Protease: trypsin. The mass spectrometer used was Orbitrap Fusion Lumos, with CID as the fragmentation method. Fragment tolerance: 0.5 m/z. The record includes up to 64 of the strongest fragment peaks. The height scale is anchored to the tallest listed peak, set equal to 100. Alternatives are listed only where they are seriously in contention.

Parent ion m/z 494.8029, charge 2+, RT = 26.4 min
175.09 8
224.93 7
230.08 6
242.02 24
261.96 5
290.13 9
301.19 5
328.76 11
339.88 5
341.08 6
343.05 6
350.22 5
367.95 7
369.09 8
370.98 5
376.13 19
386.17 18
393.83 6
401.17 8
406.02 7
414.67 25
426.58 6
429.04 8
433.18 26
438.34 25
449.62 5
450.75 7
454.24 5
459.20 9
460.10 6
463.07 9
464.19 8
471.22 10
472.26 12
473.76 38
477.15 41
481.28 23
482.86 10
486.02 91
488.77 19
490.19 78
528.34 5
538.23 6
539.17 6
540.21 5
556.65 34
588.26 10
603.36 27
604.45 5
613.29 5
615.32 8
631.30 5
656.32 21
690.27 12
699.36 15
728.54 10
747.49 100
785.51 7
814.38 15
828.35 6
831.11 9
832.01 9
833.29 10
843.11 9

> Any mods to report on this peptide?
Yes, as follows: a TMT 6/10/11-plex tag on K8.

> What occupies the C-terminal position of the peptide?
K, lysine.

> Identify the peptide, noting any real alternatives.
IQGSLGGK[TMT6plex]
Confidence in the match: almost certain, 99%

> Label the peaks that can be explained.
* 376.13 = y1
* 433.18 = y2
* 490.19 = y3
* 603.36 = y4
* 690.27 = y5
* 747.49 = y6
* 438.34 = y7++
* 242.02 = b2
* 386.17 = b4
* 613.29 = b7
* 472.26 = y3-H2O
* 224.93 = b2-NH3
* 367.95 = b4-H2O
* 369.09 = b4-NH3
* 481.28 = b5-H2O
* 538.23 = b6-H2O
* 539.17 = b6-NH3
* 486.02 = precursor-H2O++
* 604.45 = y4 M+1

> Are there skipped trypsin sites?
It has none.

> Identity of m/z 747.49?
m/z 747.49 is assigned as y6, that is, the last 6 residues (GSLGGK), charge 1+.